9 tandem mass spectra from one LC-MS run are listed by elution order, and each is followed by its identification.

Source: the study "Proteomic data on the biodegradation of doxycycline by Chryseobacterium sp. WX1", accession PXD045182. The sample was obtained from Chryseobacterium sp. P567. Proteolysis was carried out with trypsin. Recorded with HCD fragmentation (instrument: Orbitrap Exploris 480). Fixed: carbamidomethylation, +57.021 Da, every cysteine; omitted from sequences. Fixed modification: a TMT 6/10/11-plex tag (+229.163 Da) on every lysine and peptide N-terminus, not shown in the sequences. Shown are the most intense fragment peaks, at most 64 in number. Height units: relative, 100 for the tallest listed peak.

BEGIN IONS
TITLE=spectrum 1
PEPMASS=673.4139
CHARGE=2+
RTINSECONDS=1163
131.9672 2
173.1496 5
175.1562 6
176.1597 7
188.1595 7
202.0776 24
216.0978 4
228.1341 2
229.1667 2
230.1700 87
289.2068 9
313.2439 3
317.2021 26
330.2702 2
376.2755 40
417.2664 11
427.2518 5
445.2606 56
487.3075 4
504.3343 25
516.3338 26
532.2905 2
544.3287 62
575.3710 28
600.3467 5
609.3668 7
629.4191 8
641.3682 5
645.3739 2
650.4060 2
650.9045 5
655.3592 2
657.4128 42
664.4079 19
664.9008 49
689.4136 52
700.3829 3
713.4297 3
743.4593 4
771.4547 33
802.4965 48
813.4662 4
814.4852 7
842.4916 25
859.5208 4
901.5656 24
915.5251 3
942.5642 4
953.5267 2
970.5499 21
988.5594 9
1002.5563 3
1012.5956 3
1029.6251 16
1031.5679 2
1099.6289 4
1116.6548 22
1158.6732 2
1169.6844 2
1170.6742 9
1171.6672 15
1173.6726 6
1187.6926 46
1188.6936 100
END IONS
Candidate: SQVINAQK
Probability: 99%
Competing matches: nothing close
Formula: C53[13C]8H106N14[15N]2O17 | Calculated mass: 1344.8131 Da | Cleavages seen: 7 of 7 | Precursor neutral mass: 1344.813 Da | Order not fixed by the main ion series: none
Ions assigned: [(376.28, "y1"), (504.33, "y2"), (575.37, "y3"), (689.41, "y4"), (802.50, "y5"), (901.57, "y6"), (1029.63, "y7"), (317.20, "b1"), (445.26, "b2"), (544.33, "b3"), (657.41, "b4"), (771.45, "b5"), (842.49, "b6"), (970.55, "b7"), (487.31, "y2-NH3"), (1012.60, "y7-NH3"), (427.25, "b2-H2O"), (953.53, "b7-NH3"), (289.21, "a1"), (417.27, "a2"), (516.33, "a3"), (629.42, "a4"), (743.46, "a5"), (664.41, "prec-H2O++"), (664.90, "prec-NH3++"), (228.13, "internal QV"), (230.17, "intact tag")]

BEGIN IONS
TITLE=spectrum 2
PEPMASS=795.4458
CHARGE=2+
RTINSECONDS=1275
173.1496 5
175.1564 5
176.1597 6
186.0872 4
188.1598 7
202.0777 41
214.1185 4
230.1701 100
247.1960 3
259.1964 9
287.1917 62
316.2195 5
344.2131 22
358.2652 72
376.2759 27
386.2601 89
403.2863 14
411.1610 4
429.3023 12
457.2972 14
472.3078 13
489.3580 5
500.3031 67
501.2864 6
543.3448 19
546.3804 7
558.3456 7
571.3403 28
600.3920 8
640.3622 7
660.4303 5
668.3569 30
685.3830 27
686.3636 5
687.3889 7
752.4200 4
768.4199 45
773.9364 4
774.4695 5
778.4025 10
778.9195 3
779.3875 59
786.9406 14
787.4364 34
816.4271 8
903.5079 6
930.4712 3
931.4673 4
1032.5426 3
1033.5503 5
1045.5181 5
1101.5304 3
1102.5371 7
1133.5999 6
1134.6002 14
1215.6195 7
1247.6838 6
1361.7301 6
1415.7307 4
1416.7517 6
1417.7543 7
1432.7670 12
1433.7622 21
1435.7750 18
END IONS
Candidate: NITEENNGIK
Probability: 90%
Competing matches: nothing close
Formula: C62[13C]8H118N16[15N]2O23 | Calculated mass: 1588.8826 Da | Cleavages seen: 9 of 9 | Precursor neutral mass: 1588.877 Da | Order not fixed by the main ion series: none
Ions assigned: [(376.28, "y1"), (489.36, "y2"), (546.38, "y3"), (660.43, "y4"), (774.47, "y5"), (903.51, "y6"), (1032.54, "y7"), (1133.60, "y8"), (344.21, "b1"), (457.30, "b2"), (558.35, "b3"), (687.39, "b4"), (816.43, "b5"), (930.47, "b6"), (1101.53, "b8"), (358.27, "y1-H2O"), (316.22, "a1"), (429.30, "a2"), (786.94, "prec-NH3++"), (230.17, "intact tag")]

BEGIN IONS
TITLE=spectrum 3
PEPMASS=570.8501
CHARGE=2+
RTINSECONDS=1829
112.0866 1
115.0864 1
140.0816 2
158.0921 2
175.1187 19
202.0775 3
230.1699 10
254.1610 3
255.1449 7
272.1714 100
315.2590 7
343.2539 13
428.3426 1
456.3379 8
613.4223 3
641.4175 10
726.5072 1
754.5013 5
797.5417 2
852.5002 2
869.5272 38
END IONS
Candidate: IINAIDPR
Probability: 99%
Competing matches: nothing close
Formula: C48[13C]4H90N13[15N]O14 | Calculated mass: 1139.6865 Da | Cleavages seen: 6 of 7 | Precursor neutral mass: 1139.686 Da | Order not fixed by the main ion series: N3-A4
Ions assigned: [(175.12, "y1"), (272.17, "y2"), (343.25, "b1"), (456.34, "b2"), (641.42, "b4"), (754.50, "b5"), (869.53, "b6"), (158.09, "y1-NH3"), (254.16, "y2-H2O"), (255.14, "y2-NH3"), (852.50, "b6-NH3"), (315.26, "a1"), (428.34, "a2"), (613.42, "a4"), (726.51, "a5"), (112.09, "R-NH3 immonium"), (230.17, "intact tag")]

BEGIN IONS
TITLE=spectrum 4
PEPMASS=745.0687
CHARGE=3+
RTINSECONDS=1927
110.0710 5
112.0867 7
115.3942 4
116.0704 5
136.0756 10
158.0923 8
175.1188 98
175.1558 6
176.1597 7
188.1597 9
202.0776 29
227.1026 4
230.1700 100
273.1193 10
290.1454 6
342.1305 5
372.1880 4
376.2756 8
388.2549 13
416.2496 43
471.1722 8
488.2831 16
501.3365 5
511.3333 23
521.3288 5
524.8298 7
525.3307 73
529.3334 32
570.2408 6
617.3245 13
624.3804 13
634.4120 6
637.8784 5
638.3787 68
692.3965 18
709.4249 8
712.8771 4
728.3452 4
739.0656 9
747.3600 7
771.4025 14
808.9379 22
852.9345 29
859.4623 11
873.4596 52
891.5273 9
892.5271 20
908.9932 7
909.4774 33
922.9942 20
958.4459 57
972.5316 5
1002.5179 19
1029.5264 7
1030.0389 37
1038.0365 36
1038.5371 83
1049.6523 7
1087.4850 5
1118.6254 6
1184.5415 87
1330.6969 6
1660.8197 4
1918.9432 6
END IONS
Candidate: WIYKPEPDEEVVDR
Probability: 99%
Competing matches: nothing close
Formula: C97[13C]8H159N21[15N]2O30 | Calculated mass: 2232.1832 Da | Cleavages seen: 11 of 13 | Precursor neutral mass: 2232.184 Da | Order not fixed by the main ion series: P7-E9
Ions assigned: [(175.12, "y1"), (290.15, "y2"), (488.28, "y4"), (617.32, "y5"), (958.45, "y8"), (1087.49, "y9"), (1184.54, "y10"), (771.40, "y11++"), (852.93, "y12++"), (909.48, "y13++"), (416.25, "b1"), (529.33, "b2"), (692.40, "b3"), (1049.65, "b4"), (525.33, "b4++"), (638.38, "b6++"), (808.94, "b9++"), (873.46, "b10++"), (922.99, "b11++"), (972.53, "b12++"), (1030.04, "b13++"), (158.09, "y1-NH3"), (273.12, "y2-NH3"), (372.19, "y3-NH3"), (388.25, "a1"), (501.34, "a2"), (739.07, "prec-H2O+++"), (227.10, "internal PE"), (342.13, "internal EPD"), (471.17, "internal EPDE"), (521.33, "internal YK"), (570.24, "internal PDEEV"), (634.41, "internal IYK"), (112.09, "R-NH3 immonium"), (136.08, "Y immonium"), (230.17, "intact tag")]

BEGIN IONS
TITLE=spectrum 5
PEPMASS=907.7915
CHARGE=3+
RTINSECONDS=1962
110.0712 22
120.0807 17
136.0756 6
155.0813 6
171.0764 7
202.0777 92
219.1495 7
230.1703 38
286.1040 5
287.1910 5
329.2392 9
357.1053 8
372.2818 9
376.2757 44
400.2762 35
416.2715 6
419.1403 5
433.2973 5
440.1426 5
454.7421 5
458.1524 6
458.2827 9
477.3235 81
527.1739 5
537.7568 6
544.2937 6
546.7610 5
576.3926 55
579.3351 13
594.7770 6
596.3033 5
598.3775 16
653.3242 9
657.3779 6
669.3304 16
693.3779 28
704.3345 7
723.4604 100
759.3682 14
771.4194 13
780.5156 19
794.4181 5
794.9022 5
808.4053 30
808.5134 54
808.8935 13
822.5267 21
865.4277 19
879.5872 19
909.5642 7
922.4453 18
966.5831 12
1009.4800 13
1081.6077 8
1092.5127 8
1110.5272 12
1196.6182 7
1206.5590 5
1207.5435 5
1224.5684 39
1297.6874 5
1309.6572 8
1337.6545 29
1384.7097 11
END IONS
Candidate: VSYNDGGSTNISTDDGSVFVTK
Probability: 99%
Competing matches: nothing close
Formula: C111[13C]8H187N27[15N]2O43 | Calculated mass: 2720.3547 Da | Cleavages seen: 20 of 21 | Precursor neutral mass: 2720.353 Da | Order not fixed by the main ion series: T13-D14
Ions assigned: [(376.28, "y1"), (477.32, "y2"), (576.39, "y3"), (723.46, "y4"), (822.53, "y5"), (909.56, "y6"), (966.58, "y7"), (1081.61, "y8"), (1297.69, "y10"), (1384.71, "y11"), (329.24, "b1"), (416.27, "b2"), (579.34, "b3"), (693.38, "b4"), (808.41, "b5"), (865.43, "b6"), (922.45, "b7"), (1009.48, "b8"), (1110.53, "b9"), (1224.57, "b10"), (1337.65, "b11"), (1092.51, "b9-H2O"), (1206.56, "b10-H2O"), (1207.54, "b10-NH3"), (1309.66, "a11"), (419.14, "internal STDD"), (120.08, "F immonium"), (136.08, "Y immonium"), (230.17, "intact tag")]

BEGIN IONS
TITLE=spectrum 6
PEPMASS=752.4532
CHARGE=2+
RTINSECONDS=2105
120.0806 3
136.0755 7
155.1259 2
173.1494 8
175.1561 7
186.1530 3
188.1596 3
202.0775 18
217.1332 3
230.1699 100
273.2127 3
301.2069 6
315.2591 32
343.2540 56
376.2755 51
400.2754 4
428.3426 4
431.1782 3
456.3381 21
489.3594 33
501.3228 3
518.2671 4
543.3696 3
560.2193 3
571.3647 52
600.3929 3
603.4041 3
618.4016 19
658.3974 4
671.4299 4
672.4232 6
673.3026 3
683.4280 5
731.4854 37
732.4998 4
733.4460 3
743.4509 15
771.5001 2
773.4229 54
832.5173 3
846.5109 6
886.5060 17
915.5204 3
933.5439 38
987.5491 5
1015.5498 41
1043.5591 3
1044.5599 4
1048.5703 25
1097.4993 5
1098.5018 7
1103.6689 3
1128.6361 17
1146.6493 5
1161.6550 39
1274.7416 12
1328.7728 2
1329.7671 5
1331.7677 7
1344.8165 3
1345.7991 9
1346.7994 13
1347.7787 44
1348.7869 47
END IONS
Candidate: IIDSDIEIK
Probability: 99%
Competing matches: nothing close
Formula: C62[13C]8H120N12[15N]2O21 | Calculated mass: 1502.8962 Da | Cleavages seen: 8 of 8 | Precursor neutral mass: 1502.892 Da | Order not fixed by the main ion series: none
Ions assigned: [(376.28, "y1"), (489.36, "y2"), (618.40, "y3"), (731.49, "y4"), (846.51, "y5"), (933.54, "y6"), (1048.57, "y7"), (1161.66, "y8"), (343.25, "b1"), (456.34, "b2"), (571.36, "b3"), (658.40, "b4"), (773.42, "b5"), (886.51, "b6"), (1015.55, "b7"), (1128.64, "b8"), (600.39, "y3-H2O"), (315.26, "a1"), (428.34, "a2"), (543.37, "a3"), (987.55, "a7"), (743.45, "prec-H2O++"), (431.18, "internal IDSD"), (230.17, "intact tag")]

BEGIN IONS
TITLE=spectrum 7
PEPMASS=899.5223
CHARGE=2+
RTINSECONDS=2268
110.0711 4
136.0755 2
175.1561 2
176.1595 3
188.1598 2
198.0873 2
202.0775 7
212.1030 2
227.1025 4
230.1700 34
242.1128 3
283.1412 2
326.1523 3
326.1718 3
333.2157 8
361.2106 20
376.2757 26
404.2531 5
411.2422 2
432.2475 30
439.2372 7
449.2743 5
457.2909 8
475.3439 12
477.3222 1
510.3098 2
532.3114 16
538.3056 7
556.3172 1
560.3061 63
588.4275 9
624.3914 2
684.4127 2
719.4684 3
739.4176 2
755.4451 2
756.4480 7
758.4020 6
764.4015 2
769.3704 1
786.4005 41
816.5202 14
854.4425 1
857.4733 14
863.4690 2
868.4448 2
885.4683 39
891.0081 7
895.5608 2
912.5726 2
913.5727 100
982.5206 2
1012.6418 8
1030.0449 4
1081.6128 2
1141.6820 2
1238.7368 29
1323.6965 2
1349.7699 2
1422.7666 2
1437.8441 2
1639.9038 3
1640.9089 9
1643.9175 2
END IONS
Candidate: MAQPEVPPMLVK
Probability: 99%
Competing matches: nothing close
Formula: C76[13C]8H142N16[15N]2O20S2 | Calculated mass: 1797.0298 Da | Cleavages seen: 11 of 11 | Precursor neutral mass: 1797.030 Da | Order not fixed by the main ion series: none
Ions assigned: [(376.28, "y1"), (475.34, "y2"), (588.43, "y3"), (719.47, "y4"), (816.52, "y5"), (913.57, "y6"), (457.29, "y6++"), (1012.64, "y7"), (1141.68, "y8"), (1238.74, "y9"), (1437.84, "y11"), (361.21, "b1"), (432.25, "b2"), (560.31, "b3"), (786.40, "b5"), (885.47, "b6"), (982.52, "b7"), (1323.70, "b10"), (1422.77, "b11"), (1349.77, "y10-NH3"), (769.37, "b5-NH3"), (868.44, "b6-NH3"), (333.22, "a1"), (404.25, "a2"), (532.31, "a3"), (758.40, "a5"), (857.47, "a6"), (891.01, "prec-NH3++"), (227.10, "internal PE"), (326.15, "internal PPM"), (326.17, "internal PEV"), (439.24, "internal PPML"), (538.31, "internal PPMLV"), (230.17, "intact tag")]

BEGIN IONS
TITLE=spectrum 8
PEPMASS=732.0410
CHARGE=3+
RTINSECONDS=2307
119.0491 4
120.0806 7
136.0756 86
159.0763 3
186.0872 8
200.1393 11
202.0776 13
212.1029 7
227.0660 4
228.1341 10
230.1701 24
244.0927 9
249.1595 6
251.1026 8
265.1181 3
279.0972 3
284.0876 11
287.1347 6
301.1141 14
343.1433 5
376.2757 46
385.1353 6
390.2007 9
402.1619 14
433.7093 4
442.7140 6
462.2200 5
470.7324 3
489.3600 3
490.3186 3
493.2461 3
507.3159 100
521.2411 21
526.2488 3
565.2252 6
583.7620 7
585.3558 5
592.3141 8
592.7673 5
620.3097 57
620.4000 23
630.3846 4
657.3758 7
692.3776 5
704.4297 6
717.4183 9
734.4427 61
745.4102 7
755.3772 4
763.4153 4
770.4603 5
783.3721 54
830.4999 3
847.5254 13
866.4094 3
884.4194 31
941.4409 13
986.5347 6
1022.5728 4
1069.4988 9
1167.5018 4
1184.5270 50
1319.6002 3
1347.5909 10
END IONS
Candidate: CMVYTGQDYINIMK
Probability: 99%
Competing matches: nothing close
Formula: C91[13C]8H158N20[15N]2O27S3 | Calculated mass: 2193.1038 Da | Cleavages seen: 13 of 13 | Precursor neutral mass: 2193.101 Da | Order not fixed by the main ion series: none
Ions assigned: [(376.28, "y1"), (507.32, "y2"), (620.40, "y3"), (734.44, "y4"), (847.53, "y5"), (390.20, "b1"), (521.24, "b2"), (620.31, "b3"), (783.37, "b4"), (884.42, "b5"), (941.44, "b6"), (1069.50, "b7"), (1184.53, "b8"), (1347.59, "b9"), (717.42, "y4-NH3"), (830.50, "y5-NH3"), (866.41, "b5-H2O"), (1167.50, "b8-NH3"), (493.25, "a2"), (592.31, "a3"), (755.38, "a4"), (1319.60, "a9"), (159.08, "internal TG"), (186.09, "internal GQ"), (200.14, "internal IN-CO"), (228.13, "internal IN"), (244.09, "internal QD"), (251.10, "internal DY-CO"), (265.12, "internal YT"), (279.10, "internal DY"), (287.13, "internal TGQ"), (301.11, "internal GQD"), (402.16, "internal TGQD"), (136.08, "Y immonium"), (230.17, "intact tag")]

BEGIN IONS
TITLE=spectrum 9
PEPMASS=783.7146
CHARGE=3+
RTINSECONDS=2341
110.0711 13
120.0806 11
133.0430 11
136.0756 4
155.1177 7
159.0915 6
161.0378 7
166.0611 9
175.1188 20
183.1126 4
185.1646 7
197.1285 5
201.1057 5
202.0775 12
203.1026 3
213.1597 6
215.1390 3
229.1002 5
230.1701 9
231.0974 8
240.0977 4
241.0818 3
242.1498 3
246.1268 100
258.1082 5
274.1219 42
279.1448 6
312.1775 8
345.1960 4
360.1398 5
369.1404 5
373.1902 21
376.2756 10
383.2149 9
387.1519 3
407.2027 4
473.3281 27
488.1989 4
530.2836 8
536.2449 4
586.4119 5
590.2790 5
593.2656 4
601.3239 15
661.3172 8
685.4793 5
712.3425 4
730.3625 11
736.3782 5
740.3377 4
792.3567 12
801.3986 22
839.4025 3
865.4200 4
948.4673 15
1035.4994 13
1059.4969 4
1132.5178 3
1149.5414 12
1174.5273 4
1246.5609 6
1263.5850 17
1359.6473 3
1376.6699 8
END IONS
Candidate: MNDAMIGTINGHEFWIDR
Probability: 90%
Competing matches: nothing close
Formula: C100[13C]4H158N27[15N]O30S2 | Calculated mass: 2348.1245 Da | Cleavages seen: 7 of 17 | Precursor neutral mass: 2348.122 Da | Order not fixed by the main ion series: M1-D3, I6-N10, G11-H12, F14-D17
Ions assigned: [(175.12, "y1"), (736.38, "y5"), (865.42, "y6"), (1059.50, "y8"), (590.28, "b3"), (661.32, "b4"), (792.36, "b5"), (110.07, "H immonium"), (120.08, "F immonium"), (159.09, "W immonium"), (230.17, "intact tag")]